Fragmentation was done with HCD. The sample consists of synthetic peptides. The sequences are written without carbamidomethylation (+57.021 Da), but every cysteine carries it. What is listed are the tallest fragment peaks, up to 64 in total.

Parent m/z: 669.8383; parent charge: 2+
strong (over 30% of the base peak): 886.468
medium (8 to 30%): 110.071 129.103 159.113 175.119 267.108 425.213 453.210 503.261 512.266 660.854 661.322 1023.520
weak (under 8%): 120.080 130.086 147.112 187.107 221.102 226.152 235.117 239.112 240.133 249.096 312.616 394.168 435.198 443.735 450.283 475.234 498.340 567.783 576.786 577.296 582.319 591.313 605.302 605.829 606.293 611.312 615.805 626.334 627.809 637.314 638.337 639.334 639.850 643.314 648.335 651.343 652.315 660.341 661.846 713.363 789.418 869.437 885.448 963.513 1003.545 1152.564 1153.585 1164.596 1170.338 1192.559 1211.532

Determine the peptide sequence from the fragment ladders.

Precursor record: m/z 669.8383 | charge 2+ | neutral mass 1337.662 Da.

y ions: C-terminus first, starting mass water plus a proton (19.018):
y1 175.119: +156.101 = R
y3 475.234: +300.115 = a gap, perhaps H + Y, or N + W
y4 661.322: +186.088 = W
y5 789.418: +128.096 = K
y6 886.468: +97.050 = P
y7 1023.520: +137.052 = H
y8 1152.564: +129.044 = E
MH+ minus the last y ion: 186.11 = a gap, perhaps S + V

Stepping through the b ions from the N-terminus, beginning from a proton (1.007):
b2 187.107: +186.100 = a gap, perhaps S + V
b4 453.210: +266.103 = a gap, perhaps E + H

So far the sequence reads [186.100]EHPKW[300.115]R, with masses in place of the unread parts.

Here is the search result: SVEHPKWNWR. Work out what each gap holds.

186.100: SV, 186.100 by calculation
300.115: NW, 300.122 by calculation
Peptide mass: 1337.663 Da (calculated).

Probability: 0.99
Identified fragments: y1 at 175.12, y3 at 475.23, y4 at 661.32, y5 at 789.42, y6 at 886.47, y6 2+ at 443.74, y7 at 1023.52, y7 2+ at 512.27, y8 at 1152.56, y8 2+ at 576.79, y9 2+ at 626.33, b2 at 187.11, b4 at 453.21, y6-NH3 at 869.44, y8-H2O 2+ at 567.78, b4-H2O at 435.20, b6-H2O at 660.34, a2 at 159.11, a4 at 425.21, int(PK) at 226.15, int(HP) at 235.12, int(EH-CO) at 239.11, int(EH-H2O) at 249.10, int(EH) at 267.11, Imm-H at 110.07